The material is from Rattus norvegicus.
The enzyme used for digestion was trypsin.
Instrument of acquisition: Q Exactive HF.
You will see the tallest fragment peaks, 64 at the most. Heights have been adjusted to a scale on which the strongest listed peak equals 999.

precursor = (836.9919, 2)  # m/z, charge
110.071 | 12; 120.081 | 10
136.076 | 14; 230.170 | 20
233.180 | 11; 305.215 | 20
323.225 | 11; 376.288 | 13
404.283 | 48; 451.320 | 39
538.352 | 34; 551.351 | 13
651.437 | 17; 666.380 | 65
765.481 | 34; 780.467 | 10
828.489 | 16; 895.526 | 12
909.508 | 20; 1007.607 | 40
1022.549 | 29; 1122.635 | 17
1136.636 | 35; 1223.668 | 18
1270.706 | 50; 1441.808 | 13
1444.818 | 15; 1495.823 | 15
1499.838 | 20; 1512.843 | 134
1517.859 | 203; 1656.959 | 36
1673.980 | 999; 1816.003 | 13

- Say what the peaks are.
  - imm. F, 120.081
- cleaved tag, 305.215
- a1, 376.288
- b1, 404.283
- y1, 451.320
- y2, 538.352
- b2, 551.351
- y3, 651.437
- b3, 666.380
- y4, 765.481
- y6, 1007.607
- b6, 1022.549
- y7, 1122.635

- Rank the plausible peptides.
  [+304.2071]-VFDLENLSK[+304.2071], probability 99%